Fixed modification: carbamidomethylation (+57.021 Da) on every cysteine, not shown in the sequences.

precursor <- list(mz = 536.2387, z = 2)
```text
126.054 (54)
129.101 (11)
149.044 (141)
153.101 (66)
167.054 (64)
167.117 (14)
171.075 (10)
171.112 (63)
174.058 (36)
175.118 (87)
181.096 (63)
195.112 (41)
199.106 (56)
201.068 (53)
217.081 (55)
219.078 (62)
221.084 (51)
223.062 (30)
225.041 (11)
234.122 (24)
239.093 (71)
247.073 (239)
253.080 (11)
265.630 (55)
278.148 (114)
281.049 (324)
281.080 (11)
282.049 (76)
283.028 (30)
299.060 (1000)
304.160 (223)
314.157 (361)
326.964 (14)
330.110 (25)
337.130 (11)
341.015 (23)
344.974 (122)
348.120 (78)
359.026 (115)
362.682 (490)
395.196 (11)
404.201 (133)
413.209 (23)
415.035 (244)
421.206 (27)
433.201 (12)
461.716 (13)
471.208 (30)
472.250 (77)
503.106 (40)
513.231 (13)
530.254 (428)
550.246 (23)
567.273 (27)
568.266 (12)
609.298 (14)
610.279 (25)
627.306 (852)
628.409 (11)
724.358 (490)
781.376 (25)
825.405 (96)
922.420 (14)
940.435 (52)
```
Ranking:
* MDTPPPEER, secure
Calculated mass: 1070.4703 Da; Precursor error: -6.9 ppm; Bond coverage: 8 of 8; Source protein: Coiled-coil domain-containing protein 89 (CCDC89, Q8N998); Protein positions: 14-22; Protein's organism: Homo sapiens; Residues the ladder does not order: none
Peaks accounted for: y5 = 627.306; y6^2+ = 362.682; y6 = 724.358; y4 = 530.254; y5^2+ = 314.157; b2 = 247.073; y2 = 304.160; y7-18^2+ = 404.201; y7 = 825.405; y1 = 175.118; b3 = 348.120; int(TP-28) = 171.112; int(TP-18) = 181.096; a2 = 219.078; int(TP) = 199.106; int(DT) = 217.081; y4^2+ = 265.630; y8 = 940.435; int(PP) = 195.112; int(PPPE) = 421.206; y5-17 = 610.279; b3-18 = 330.110; y7^2+ = 413.209; int(PPPEE) = 550.246; y8-18 = 922.420; int(PP-28) = 167.117; y5-18 = 609.298; y8-18^2+ = 461.716; y4-17 = 513.231; y3 = 433.201

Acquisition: The sample was prepared from Homo sapiens. Protein cleavage by trypsin. Note that fragmentation was by HCD.